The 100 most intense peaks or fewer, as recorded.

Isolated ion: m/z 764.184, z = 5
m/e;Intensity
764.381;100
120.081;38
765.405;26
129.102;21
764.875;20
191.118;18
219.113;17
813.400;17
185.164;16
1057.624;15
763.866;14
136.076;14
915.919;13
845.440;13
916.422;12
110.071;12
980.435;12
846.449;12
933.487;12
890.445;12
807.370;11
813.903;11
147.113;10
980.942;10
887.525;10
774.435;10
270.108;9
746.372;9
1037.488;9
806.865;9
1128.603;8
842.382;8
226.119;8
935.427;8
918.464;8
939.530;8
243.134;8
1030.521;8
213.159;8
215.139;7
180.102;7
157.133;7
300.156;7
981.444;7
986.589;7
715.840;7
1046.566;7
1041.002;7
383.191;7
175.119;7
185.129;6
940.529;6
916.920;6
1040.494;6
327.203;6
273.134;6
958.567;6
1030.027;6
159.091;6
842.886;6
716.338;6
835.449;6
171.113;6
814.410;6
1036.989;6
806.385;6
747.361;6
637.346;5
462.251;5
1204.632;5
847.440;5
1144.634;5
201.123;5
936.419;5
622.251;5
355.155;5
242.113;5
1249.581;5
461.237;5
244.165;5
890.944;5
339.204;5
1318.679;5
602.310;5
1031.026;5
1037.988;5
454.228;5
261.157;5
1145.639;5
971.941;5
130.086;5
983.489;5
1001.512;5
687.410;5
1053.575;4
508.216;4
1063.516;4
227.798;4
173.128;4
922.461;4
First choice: LADIIHHWNANRLDLFEISQPTEDLEFHGVMR
Estimated confidence: fairly confident, 90%
Lower-ranked matches: none found
Modified residues: none
Calculated mass: 3815.8842 Da
Cleavages seen: 7 of 31
Source protein: Afadin (Afdn, Q9QZQ1)
Position in protein: 13-44
Protein's organism: Mus musculus
Assigned peaks:
* 175.119 = y1
* 462.251 = y4
* 746.372 = y6
* 715.840 = y12(2+)
* 185.129 = b2
* 300.156 = b3
* 1030.027 = b17(2+)
* 935.427 = y16-H2O(2+)
* 157.133 = a2
* 110.071 = immonium H
* 120.081 = immonium F
* 159.091 = immonium W
* 716.338 = y12(2+) 13C
* 1030.521 = b17(2+) 13C
* 1031.026 = b17(2+) 13C2
Probable second peptide in the scan: LVNWSC[Carbamidomethyl]TLNSAISDIEVDKK [z=3] - y1 147.113, b2 213.159, b3 327.203, y8 933.487, y9 1046.566, y12 1318.679

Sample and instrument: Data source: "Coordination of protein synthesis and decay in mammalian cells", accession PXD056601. The origin of the sample is Mus musculus. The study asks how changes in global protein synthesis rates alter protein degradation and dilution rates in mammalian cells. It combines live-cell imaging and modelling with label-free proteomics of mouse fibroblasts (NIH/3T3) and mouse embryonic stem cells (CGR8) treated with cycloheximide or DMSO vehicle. enzyme=trypsin. Measured on Orbitrap Exploris 480 (HCD).